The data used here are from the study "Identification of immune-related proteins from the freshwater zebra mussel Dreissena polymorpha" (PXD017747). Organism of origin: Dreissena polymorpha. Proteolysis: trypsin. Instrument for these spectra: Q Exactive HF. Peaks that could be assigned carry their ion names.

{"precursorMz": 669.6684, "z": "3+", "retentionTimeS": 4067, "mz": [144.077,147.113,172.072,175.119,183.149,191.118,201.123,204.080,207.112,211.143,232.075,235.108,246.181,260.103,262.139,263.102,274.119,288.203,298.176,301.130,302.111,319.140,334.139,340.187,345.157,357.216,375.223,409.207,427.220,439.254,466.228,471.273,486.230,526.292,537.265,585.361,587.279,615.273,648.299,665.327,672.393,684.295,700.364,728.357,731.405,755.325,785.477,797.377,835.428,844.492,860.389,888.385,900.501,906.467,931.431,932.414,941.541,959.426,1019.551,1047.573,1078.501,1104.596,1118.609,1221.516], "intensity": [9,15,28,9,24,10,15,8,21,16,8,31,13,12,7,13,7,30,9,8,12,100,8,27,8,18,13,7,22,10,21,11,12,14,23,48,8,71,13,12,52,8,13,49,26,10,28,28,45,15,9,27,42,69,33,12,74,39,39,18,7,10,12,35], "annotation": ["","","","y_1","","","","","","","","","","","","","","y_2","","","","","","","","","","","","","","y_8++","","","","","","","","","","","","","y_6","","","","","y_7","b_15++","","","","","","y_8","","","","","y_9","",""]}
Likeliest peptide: QNDSSRQSYPLSIQDIR (medium, 65%)